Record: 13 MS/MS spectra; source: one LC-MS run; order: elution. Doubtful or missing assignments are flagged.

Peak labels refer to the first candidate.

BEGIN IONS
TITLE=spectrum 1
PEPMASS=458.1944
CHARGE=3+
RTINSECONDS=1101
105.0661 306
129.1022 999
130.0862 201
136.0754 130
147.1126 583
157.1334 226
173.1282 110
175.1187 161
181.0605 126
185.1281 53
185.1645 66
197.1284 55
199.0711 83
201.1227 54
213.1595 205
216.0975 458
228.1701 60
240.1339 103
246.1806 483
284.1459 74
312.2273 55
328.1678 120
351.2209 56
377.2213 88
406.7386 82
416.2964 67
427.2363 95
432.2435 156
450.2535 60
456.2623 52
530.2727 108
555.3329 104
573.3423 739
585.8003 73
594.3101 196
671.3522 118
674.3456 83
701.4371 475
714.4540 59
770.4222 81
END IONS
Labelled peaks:
175.1187 y1 +R
450.2535 y3 +M[Oxidation]K
136.0754 immonium Y
Peptide candidates:
1) IYEDGDDDM[Oxidation]KR: 60%

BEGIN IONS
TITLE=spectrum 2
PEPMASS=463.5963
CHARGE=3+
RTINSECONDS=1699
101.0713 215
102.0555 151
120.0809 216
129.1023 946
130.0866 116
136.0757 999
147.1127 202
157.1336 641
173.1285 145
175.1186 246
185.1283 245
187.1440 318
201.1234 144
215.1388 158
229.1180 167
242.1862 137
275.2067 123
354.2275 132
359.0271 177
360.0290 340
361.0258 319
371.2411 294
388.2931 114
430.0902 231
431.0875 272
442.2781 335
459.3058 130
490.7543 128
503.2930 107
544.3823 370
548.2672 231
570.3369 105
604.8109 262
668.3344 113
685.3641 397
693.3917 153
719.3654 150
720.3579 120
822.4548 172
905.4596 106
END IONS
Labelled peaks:
175.1186 y1 +R
503.2930 y4 +AEK
719.3654 y6 +SE
905.4596 y8 +SV
242.1862 b2 +KI
102.0555 immonium E
Peptide candidates:
1) KIEISVSEAEKR: 90%
Theoretical neutral mass: 1387.7671 Da; Backbone bonds with an ion: 5 of 11; Protein match: Sorting nexin-4 (SNX4, O95219); Species: Homo sapiens

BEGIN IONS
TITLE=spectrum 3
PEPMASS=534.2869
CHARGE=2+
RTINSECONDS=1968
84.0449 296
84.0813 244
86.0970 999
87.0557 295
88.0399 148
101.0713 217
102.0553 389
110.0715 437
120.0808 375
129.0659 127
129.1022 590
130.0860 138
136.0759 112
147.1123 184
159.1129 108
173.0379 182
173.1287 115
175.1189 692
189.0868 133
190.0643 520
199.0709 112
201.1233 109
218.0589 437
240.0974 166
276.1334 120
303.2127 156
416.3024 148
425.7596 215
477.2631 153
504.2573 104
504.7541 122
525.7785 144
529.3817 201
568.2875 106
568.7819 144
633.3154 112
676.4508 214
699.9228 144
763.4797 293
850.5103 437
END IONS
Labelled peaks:
175.1189 y1 +R
303.2127 y2 +K
416.3024 y3 +I
529.3817 y4 +L
676.4508 y5 +F
763.4797 y6 +S
850.5103 y7 +S
425.7596 y7++
477.2631 y8++ +C
218.0589 b2 +NC
87.0557 a1
190.0643 a2
525.7785 p-NH3++
84.0813 immonium K-NH3
86.0970 immonium L/I
120.0808 immonium F
Peptide candidates:
1) NCSSFLIKR: 99%
Theoretical neutral mass: 1066.5593 Da; Backbone bonds with an ion: 8 of 8; Protein match: Large ribosomal subunit protein eL28 (RPL28, P46779); Species: Homo sapiens

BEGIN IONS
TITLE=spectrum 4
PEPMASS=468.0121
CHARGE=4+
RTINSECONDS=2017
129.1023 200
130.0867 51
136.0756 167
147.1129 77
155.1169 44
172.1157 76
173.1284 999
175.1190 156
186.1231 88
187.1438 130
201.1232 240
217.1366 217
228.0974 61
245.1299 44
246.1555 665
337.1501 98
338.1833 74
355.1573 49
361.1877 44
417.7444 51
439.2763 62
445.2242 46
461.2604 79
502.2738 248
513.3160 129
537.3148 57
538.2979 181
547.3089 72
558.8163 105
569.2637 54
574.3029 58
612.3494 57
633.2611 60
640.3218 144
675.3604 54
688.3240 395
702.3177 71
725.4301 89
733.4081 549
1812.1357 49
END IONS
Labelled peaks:
147.1129 y1 +K
537.3148 y5
640.3218 y6 +C
502.2738 b9++
558.8163 b10++ +L
129.1023 y1-H2O
130.0867 y1-NH3
186.1231 a2
Peptide candidates:
1) NVHQRPTVALLCGPHVK: 90%
Theoretical neutral mass: 1868.0203 Da; Backbone bonds with an ion: 5 of 16; Protein match: Enhancer of mRNA-decapping protein 3 (EDC3, Q96F86); Species: Homo sapiens
Looks chimeric with: INREVLHSYLR, 3+, precursor 467.26. Ions: y1 175.1190, y4 538.2979, b5 612.3494, y5 675.3604, b6 725.4301

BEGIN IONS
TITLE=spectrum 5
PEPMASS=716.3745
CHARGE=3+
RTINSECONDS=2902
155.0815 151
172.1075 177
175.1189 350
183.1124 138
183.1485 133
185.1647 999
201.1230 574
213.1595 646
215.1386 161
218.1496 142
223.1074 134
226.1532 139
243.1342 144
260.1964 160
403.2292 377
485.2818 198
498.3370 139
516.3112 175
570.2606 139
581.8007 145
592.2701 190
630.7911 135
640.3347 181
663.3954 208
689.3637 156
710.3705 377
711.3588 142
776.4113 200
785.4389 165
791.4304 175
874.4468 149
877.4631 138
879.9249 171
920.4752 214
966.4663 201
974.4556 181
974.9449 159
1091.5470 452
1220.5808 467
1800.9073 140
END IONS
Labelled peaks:
260.1964 y2 +LK
640.3347 y17+++
201.1230 a2
710.3705 p-H2O+++
Peptide candidates:
1) EVNGHEVGNNPKELQELLK: 60%

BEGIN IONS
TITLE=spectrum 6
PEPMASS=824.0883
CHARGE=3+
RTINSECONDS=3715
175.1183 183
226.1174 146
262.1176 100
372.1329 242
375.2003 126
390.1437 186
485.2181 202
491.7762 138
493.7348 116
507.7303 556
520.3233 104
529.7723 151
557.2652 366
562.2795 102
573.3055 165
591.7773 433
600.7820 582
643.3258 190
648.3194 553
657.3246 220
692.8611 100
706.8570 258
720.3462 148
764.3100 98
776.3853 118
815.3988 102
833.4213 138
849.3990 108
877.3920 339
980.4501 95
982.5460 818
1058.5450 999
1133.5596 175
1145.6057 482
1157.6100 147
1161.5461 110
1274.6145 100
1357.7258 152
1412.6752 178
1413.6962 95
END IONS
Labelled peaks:
562.2795 y5
720.3462 y7 +SA
833.4213 y8 +L
1058.5450 y10 +PQ
529.7723 y10++
1157.6100 y11 +V
1357.7258 y13 +SL
764.3100 b6
877.3920 b7 +I
507.7303 b8++ +H
557.2652 b9++ +V
600.7820 b10++ +S
657.3246 b11++ +L
706.8570 b12++ +V
591.7773 b10-H2O++
648.3194 b11-H2O++
849.3990 a7
226.1174 internal-PQ
262.1176 internal-NF
Peptide candidates:
1) RENFCNIHVSLVPQLSATGEQK: 90%
Theoretical neutral mass: 2469.2434 Da; Backbone bonds with an ion: 10 of 21; Protein match: CTP synthase 2 (CTPS2, Q9NRF8); Species: Homo sapiens

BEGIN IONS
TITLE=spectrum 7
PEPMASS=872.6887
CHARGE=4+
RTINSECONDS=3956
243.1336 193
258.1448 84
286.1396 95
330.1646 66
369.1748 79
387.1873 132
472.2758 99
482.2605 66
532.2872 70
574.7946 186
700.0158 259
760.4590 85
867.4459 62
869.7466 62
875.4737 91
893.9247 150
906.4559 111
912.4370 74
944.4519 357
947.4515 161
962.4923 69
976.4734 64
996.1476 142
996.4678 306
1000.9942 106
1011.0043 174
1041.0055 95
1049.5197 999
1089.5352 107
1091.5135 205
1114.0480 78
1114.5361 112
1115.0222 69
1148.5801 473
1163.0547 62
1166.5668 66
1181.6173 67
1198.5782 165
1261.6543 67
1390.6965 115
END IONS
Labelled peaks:
532.2872 y4
893.9247 y14++
944.4519 y15++ +T
1000.9942 y16++ +I
1049.5197 y17++ +P
700.0158 y17+++
1114.0480 y18++ +E
243.1336 b2 +LE
760.4590 b6
1148.5801 b10
574.7946 b10++
1261.6543 b11 +L
1390.6965 b12 +E
258.1448 y2-NH3
1041.0055 y17-NH3++
387.1873 internal-IDSA
Peptide candidates:
1) LEIKYIDSADLEPITSQEEPVRYHEAWQK: 90%
Theoretical neutral mass: 3486.7307 Da; Backbone bonds with an ion: 9 of 28; Protein match: CTP synthase 1 (CTPS1, P17812); Species: Homo sapiens

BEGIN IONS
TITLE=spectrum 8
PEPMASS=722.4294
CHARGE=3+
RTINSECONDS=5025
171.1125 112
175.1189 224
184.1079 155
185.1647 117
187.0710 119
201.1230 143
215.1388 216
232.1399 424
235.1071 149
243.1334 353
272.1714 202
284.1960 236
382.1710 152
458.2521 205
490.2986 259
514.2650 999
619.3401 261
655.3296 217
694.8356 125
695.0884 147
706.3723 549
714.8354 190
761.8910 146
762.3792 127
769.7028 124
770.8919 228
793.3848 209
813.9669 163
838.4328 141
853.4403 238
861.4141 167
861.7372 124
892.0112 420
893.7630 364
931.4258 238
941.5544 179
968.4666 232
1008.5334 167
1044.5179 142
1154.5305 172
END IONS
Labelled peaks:
175.1189 y1 +R
272.1714 y2 +P
813.9669 y14++
892.0112 y16++ +GV
941.5544 y17++ +V
171.1125 b2 +LG
284.1960 b3 +L
Peptide candidates:
1) LGLVGVNLTLDGVKSWLKPR: 90%
Theoretical neutral mass: 2164.2732 Da; Backbone bonds with an ion: 6 of 19; Protein match: ATP-citrate synthase (ACLY, P53396); Species: Homo sapiens
Looks chimeric with: IEIESFYEGEDFSETLTR, 3+, precursor 722.34. Ions: b2 243.1334, y4 490.2986, y5 619.3401, y6 706.3723, y7 853.4403, y8 968.4666, y10 1154.5305

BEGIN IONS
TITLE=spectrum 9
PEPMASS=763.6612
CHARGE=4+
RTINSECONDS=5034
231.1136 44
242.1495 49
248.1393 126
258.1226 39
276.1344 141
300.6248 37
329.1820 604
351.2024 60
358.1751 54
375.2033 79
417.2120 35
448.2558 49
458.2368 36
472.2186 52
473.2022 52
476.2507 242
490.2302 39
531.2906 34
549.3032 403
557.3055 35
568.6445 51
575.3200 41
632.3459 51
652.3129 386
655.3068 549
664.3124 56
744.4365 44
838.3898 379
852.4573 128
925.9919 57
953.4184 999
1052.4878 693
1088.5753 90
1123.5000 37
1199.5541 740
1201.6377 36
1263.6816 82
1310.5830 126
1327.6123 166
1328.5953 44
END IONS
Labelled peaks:
1263.6816 y11
632.3459 y11++
852.4573 y15++
568.6445 y15+++
925.9919 y16++ +F
744.4365 b6
1088.5753 b9 +QSE
1201.6377 b10 +I
Peptide candidates:
1) VRELFVQSEIFPLETPAFAIKEQGFR: 60%
Looks chimeric with: SIQFVDWCPTGFK, 2+, precursor 764.37. Ions: b3 329.1820, y3 351.2024, b4 476.2507, y5 549.3032, b5 575.3200, y6 652.3129, y7 838.3898, y8 953.4184, y9 1052.4878, y10 1199.5541, y11 1327.6123

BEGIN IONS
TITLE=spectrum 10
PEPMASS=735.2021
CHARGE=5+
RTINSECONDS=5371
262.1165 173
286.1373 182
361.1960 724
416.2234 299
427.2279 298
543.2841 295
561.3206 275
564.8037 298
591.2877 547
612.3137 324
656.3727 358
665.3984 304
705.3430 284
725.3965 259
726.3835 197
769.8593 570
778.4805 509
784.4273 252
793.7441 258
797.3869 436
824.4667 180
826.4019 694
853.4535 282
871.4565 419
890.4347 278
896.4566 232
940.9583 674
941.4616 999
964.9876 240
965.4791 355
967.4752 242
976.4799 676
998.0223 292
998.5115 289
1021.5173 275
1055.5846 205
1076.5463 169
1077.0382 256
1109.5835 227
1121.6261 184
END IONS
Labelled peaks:
361.1960 y2 +WR
941.4616 y16++
998.0223 y17++ +I
793.7441 y21+++
665.3984 b8
778.4805 b9 +I
286.1373 internal-LGD
Peptide candidates:
1) LPAGAVVGIPASFLGDLVINTNHPVVIHGHTVDWR: 60%
Looks chimeric with: ARDSLIQSLATQLELDGFERGPFSER, 4+, precursor 734.63. Ions: b5 543.2841, b6 656.3727, b7 784.4273, b8 871.4565, b10 1055.5846

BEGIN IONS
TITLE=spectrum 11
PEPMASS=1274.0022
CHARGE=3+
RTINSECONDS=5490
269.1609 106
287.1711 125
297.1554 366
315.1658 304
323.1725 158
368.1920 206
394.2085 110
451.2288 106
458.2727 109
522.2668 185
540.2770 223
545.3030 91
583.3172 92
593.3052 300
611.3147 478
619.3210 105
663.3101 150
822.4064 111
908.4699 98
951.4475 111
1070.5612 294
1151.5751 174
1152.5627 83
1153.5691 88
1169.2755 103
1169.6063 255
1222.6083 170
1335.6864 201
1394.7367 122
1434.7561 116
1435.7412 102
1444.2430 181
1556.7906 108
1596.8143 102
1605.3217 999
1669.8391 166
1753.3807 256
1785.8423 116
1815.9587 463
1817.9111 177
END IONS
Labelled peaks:
458.2727 y4
545.3030 y5 +S
822.4064 y7 +NY
951.4475 y8 +E
1151.5751 y10 +SL
1222.6083 y11 +A
1335.6864 y12 +I
1434.7561 y13 +V
1815.9587 y17
908.4699 y17++
1444.2430 y26++
1605.3217 y29++ +PPQ
315.1658 b4
540.2770 b7 +PAG
611.3147 b8 +A
1556.7906 b31++
1435.7412 y26-NH3++
1596.8143 y29-NH3++
297.1554 b4-H2O
394.2085 b5-H2O
522.2668 b7-H2O
593.3052 b8-H2O
287.1711 a4
583.3172 a8
323.1725 internal-PPQ
451.2288 internal-PQPQ
663.3101 internal-PPQPQD
Peptide candidates:
1) ATAAPAGAPPQPQDLEFTKLPNGLVIASLENYSPVSR: 90%
Theoretical neutral mass: 3818.9843 Da; Backbone bonds with an ion: 14 of 36; Protein match: Cytochrome b-c1 complex subunit 2, mitochondrial (UQCRC2, P22695); Species: Homo sapiens

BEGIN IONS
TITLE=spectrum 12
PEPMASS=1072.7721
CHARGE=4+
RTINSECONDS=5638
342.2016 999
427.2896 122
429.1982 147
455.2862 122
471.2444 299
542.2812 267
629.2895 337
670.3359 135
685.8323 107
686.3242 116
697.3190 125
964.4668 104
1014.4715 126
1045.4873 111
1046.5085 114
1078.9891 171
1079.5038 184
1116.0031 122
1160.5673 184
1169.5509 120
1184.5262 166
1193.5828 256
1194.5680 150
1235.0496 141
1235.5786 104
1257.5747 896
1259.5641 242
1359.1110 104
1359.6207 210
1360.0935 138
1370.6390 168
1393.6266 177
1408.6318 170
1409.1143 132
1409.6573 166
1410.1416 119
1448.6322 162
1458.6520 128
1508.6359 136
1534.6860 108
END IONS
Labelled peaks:
1045.4873 y9
1257.5747 y11 +PD
629.2895 y11++
1370.6390 y12 +L
685.8323 y12++
1116.0031 y20++
1184.5262 y21++ +H
1359.1110 y24++ +FMA
1408.6318 y25++ +V
1235.5786 y34+++
342.2016 b3 +IDL
455.2862 b4 +I
427.2896 a4
471.2444 internal-DLIE
1359.6207 y24++ M+1
Peptide candidates:
1) IDLIEAGAFTNLDVVFMAHPSQENAAYLPDM[Oxidation]AEHDVTVK: 90%
Theoretical neutral mass: 4287.0504 Da; Backbone bonds with an ion: 10 of 38; Protein match: Xaa-Arg dipeptidase (PM20D2, Q8IYS1); Species: Homo sapiens

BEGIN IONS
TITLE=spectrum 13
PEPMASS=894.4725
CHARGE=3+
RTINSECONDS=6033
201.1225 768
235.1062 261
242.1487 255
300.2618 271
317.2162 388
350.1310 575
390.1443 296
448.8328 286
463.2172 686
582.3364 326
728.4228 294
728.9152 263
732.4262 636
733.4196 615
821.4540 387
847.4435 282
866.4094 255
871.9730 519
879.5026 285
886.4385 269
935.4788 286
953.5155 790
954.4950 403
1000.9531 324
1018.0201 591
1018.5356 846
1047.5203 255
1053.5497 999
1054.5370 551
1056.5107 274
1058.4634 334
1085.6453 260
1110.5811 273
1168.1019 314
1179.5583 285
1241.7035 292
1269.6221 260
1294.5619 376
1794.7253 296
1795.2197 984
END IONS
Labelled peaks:
317.2162 y3 +AVK
1085.6453 y10
728.4228 y14++
821.4540 y16++ +AD
871.9730 y17++ +T
953.5155 y18++ +Y
1018.0201 y19++ +E
1053.5497 y20++ +A
201.1225 b2 +IS
463.2172 b4 +FD
350.1310 internal-SFD
Peptide candidates:
1) ISFDLAEYTADVDGVGTLRLLDAVK: 90%
Theoretical neutral mass: 2680.3960 Da; Backbone bonds with an ion: 10 of 24; Protein match: GDP-mannose 4,6 dehydratase (GMDS, O60547); Species: Homo sapiens

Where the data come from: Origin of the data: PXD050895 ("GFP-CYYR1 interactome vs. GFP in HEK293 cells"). The material is from Homo sapiens. Experimental condition: strain: HEK293; material: cell lysate; extract: GFP-Trap affinity pull-down. Digestion protease: trypsin. Instrument used: Q Exactive HF-X. Fragmentation used: HCD.